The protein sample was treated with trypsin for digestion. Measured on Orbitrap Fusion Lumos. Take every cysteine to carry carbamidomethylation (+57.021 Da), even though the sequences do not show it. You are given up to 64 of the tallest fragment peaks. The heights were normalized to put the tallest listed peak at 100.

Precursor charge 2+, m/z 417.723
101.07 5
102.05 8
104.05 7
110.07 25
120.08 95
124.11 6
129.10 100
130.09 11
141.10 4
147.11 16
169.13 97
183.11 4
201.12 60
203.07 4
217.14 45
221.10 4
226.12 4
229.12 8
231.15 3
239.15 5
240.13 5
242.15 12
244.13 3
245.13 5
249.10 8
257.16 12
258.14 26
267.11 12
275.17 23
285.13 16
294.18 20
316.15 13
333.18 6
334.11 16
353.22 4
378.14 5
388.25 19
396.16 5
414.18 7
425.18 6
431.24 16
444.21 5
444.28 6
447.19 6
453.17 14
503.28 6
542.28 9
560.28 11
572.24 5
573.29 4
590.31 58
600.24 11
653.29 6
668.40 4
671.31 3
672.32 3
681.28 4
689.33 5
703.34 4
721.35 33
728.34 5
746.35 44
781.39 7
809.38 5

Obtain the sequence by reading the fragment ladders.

With m/z 417.723 and charge 2+, the precursor has a neutral mass of 833.431 Da.

y series (read from the C-terminus; start 19.018, water plus a proton):
y1 147.11: +128.09 = K
y2 275.17: +128.06 = Q
y3 388.25: +113.08 = L/I
y4 503.28: +115.03 = D
y5 590.31: +87.03 = S
y6 721.35: +131.04 = M
Difference between MH+ and the last y ion: 113.09 = L/I

b ions read from the N-terminal end; the starting point is a proton (1.007):
b2 245.13: +244.12 = a gap that may be F + P, or L/I + M (this step gives no order)
b4 447.19: +202.06 = a gap that may be A + M, or D + S (this step gives no order)
From the end of the b ladder to the whole peptide (MH+, less water): 369.24 = an open gap

So the match is LMSDLQK, and its mass works out to 833.432 Da. These steps cannot tell L from I.

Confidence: confident, 99%
Fragment ions: 101.07 (Imm-Q), 104.05 (Imm-M), 129.10 (y1-18), 130.09 (y1-17), 147.11 (y1), 217.14 (a2), 245.13 (b2), 257.16 (y2-18), 258.14 (y2-17), 275.17 (y2), 316.15 (internal-SDL), 334.11 (internal-MSD), 388.25 (y3), 444.21 (internal-SDLQ), 447.19 (b4), 503.28 (y4), 573.29 (y5-17), 590.31 (y5), 671.31 (b6-17), 703.34 (y6-18), 721.35 (y6)